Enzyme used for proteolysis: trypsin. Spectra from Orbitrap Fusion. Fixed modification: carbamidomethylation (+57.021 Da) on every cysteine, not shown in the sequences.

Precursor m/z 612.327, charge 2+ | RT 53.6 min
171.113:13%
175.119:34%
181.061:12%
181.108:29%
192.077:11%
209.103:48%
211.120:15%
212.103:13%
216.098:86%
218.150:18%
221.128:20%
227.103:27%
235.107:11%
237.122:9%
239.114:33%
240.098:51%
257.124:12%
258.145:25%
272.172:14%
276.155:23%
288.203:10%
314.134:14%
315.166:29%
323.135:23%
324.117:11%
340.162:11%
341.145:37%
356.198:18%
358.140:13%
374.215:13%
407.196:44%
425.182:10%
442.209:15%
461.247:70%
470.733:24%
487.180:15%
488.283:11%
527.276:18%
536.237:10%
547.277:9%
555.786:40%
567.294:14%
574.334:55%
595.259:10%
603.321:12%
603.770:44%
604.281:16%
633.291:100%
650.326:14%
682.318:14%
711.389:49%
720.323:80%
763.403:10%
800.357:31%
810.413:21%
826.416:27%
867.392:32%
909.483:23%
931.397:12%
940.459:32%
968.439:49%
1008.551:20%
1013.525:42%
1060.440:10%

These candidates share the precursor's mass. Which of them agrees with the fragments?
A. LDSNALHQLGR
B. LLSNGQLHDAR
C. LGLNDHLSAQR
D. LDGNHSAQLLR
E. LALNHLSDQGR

Answer: C, LGLNDHLSAQR.

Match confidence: firm
Ion assignments:
461.247  y(4)
574.334  y(5)
711.389  y(6)
555.786  y(10)^2
175.119  y(1)
940.459  y(8)
826.416  y(7)
470.733  y(8)^2
356.198  y(6)^2
527.276  y(9)^2
650.326  b(6)
374.215  y(3)
171.113  b(2)
603.321  prec-H2O^2
763.403  b(7)
547.277  y(10)-NH3^2
Another precursor seems to contribute: SQVVKDWYAK, 2+, precursor 612.33. Ions: b(2) 216.098, y(2) 218.150, b(3) 315.166, y(4) 567.294, y(5) 682.318, y(6) 810.413, y(7) 909.483, y(8) 1008.551